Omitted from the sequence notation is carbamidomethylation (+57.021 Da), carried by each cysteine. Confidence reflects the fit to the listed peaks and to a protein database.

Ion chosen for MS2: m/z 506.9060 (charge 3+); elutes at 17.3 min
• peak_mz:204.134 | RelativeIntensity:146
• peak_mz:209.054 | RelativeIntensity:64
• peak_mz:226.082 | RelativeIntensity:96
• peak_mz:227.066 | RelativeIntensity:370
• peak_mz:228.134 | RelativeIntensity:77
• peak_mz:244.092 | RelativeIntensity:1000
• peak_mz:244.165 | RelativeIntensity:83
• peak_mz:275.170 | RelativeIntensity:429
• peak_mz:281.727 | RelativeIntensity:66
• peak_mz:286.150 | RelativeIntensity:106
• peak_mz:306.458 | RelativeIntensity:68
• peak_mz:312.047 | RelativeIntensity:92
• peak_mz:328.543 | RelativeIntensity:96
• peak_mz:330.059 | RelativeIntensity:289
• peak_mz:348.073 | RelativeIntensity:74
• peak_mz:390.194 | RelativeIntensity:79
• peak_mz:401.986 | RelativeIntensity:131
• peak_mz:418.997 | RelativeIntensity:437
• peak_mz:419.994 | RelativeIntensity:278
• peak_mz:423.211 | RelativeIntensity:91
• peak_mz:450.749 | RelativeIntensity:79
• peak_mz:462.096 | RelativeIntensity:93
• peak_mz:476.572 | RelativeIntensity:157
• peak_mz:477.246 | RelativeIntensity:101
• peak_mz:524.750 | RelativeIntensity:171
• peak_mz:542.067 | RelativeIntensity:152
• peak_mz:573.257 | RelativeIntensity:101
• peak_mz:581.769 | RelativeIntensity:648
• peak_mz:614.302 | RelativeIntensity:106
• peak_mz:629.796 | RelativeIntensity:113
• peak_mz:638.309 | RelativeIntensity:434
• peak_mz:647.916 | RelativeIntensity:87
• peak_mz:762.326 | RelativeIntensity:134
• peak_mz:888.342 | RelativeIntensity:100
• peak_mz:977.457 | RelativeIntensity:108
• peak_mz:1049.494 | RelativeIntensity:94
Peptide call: DQINASKNEEDAGK (99%)
Mods: none; Theoretical neutral mass: 1517.6958 Da; Precursor error: +0.3 ppm; Share of listed intensity explained: 58%; Bonds covered: 8 of 13; Protein: Heterogeneous nuclear ribonucleoprotein A/B (HNRNPAB, Q99729); Location: 57-70
Annotated peaks:
mz,ion
204.134,y2
275.170,y3
390.194,y4
762.326,y7
977.457,y9
524.750,y10 2+
581.769,y11 2+
638.309,y12 2+
244.092,b2
573.257,y11-NH3 2+
629.796,y12-NH3 2+
226.082,b2-H2O
227.066,b2-NH3
228.134,IN internal

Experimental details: Species sampled: Homo sapiens. Baseline phosphoproteomics of a panel of eight colorectal cancer cell lines representing three CRC transcriptional subtypes. Label-free single-shot LC-MS/MS after HAMMOC phosphopeptide enrichment is used to compare cell lines. Recorded for this sample: material: colorectal cancer cell line; extract: HAMMOC phosphopeptide enrichment (TiO2); strain: SW1398. Ions fragmented via HCD.